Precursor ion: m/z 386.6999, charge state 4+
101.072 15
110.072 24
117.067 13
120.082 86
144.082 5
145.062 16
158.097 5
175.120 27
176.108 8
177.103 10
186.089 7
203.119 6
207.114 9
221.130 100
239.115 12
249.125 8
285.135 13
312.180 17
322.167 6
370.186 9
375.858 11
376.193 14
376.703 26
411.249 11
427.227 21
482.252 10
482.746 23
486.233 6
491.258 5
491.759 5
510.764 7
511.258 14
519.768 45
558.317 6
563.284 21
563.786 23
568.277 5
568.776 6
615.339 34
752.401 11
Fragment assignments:
* 175.120 = y1 +R
* 312.180 = y2 +H
* 411.249 = y3 +V
* 558.317 = y4 +F
* 615.339 = y5 +G
* 752.401 = y6 +H
* 376.703 = y6(2+)
* 427.227 = y7(2+) +T
* 491.258 = y8(2+) +Q
* 519.768 = y9(2+) +G
* 375.858 = y10(3+) +S
* 563.284 = b5
* 482.252 = y8-18(2+)
* 482.746 = y8-17(2+)
* 510.764 = y9-18(2+)
* 511.258 = y9-17(2+)
* 117.067 = internal SG-28
* 145.062 = internal SG
* 186.089 = internal GQ
* 221.130 = internal TF-28
* 239.115 = internal TH
* 249.125 = internal TF
* 101.072 = imm Q
* 110.072 = imm H
* 120.082 = imm F
* 376.193 = y10(3+) iso1
* 491.759 = y8(2+) iso1
First choice: [Acetyl]-KTFSGQTHGFVHR
Posterior probability: 90%
Modified residues: acetylation on the N-terminus; Chemical formula: C69H102N22O19; Calculated mass: 1542.7692 Da; Intensity explained: 84%; Protein match: Carboxymethylenebutenolidase homolog (CMBL, Q96DG6); Position in protein: 205-217; Taxon: Homo sapiens; Observed mass: 1542.770 Da; Stretches of unproven order: K1-F3

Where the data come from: organism=Homo sapiens. Sample conditions: method: Q Exactive, LC-MS/MS. Fragmentation by HCD.